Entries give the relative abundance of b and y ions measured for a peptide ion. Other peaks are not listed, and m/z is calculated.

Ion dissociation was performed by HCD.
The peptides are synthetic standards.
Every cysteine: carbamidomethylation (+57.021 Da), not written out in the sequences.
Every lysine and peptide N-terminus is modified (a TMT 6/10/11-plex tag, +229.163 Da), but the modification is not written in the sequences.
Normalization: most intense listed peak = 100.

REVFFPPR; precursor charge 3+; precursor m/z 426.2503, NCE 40
908.519 4 "b5"
891.472 9 "y7"
762.430 18 "y6"
761.451 25 "b4"
663.361 25 "y5"
614.382 10 "b3"
516.293 42 "y4"
515.314 7 "b2"
503.290 3 "b6^2"
454.763 47 "b5^2"
386.271 7 "b1"
381.229 73 "b4^2"
369.224 80 "y3"
307.695 29 "b3^2"
272.172 43 "y2"
258.161 46 "b2^2"
193.639 35 "b1^2"
185.116 11 "y3^2"
175.119 100 "y1"

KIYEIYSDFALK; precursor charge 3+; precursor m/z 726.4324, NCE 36
1477.778 2 "y10"
1470.824 4 "b8"
1314.714 4 "y9"
1268.766 2 "b6"
1185.672 5 "y8"
1105.702 6 "b5"
1072.588 18 "y7"
992.618 13 "b4"
909.524 25 "y6"
901.511 3 "b11^2"
863.576 3 "b3"
844.969 13 "b10^2"
822.492 14 "y5"
809.450 15 "b9^2"
795.934 3 "y11^2"
735.916 77 "b8^2"
707.465 26 "y4"
700.512 2 "b2"
678.402 12 "b7^2"
634.886 33 "b6^2"
587.428 5 "b1"
560.397 29 "y3"
553.355 54 "b5^2"
496.813 100 "b4^2"
489.360 32 "y2"
432.291 15 "b3^2"
376.276 35 "y1"
350.760 9 "b2^2"
294.218 7 "b1^2"

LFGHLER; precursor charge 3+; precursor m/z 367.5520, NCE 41
611.326 9 "y5"
554.305 6 "y4"
547.344 35 "b3"
490.323 38 "b2"
417.246 47 "y3"
343.254 100 "b1"
304.162 35 "y2"
277.656 14 "y4^2"
175.119 76 "y1"

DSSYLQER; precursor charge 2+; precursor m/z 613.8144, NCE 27
1052.510 16 "b7"
923.467 9 "b6"
882.432 14 "y7"
795.400 16 "y6"
708.367 2 "y5"
682.325 17 "b4"
545.304 3 "y4"
519.261 9 "b3"
432.220 8 "y3"
345.197 45 "b1"
304.162 5 "y2"
175.119 100 "y1"

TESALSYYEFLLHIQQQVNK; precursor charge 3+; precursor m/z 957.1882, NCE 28
1646.852 16 "b12"
1533.767 18 "b11"
1420.683 13 "b10"
1336.790 12 "y9"
1273.615 19 "b9"
1247.644 5 "b19^2"
1223.706 36 "y8"
1205.652 5 "y18^2"
1190.623 16 "b18^2"
1144.572 6 "b8"
1141.089 16 "b17^2"
1086.647 39 "y7"
1077.059 22 "b16^2"
1070.075 8 "y15^2"
1013.030 30 "b15^2"
981.509 16 "b7"
973.563 81 "y6"
949.001 76 "b14^2"
892.459 100 "b13^2"
845.504 30 "y5"
818.446 7 "b6"
798.975 11 "y11^2"
731.414 6 "b5"
725.441 7 "y10^2"
717.446 23 "y4"
668.899 14 "y9^2"
612.357 62 "y8^2"
589.387 23 "y3"
490.319 31 "y2"
460.260 7 "b2"
376.276 15 "y1"
331.218 6 "b1"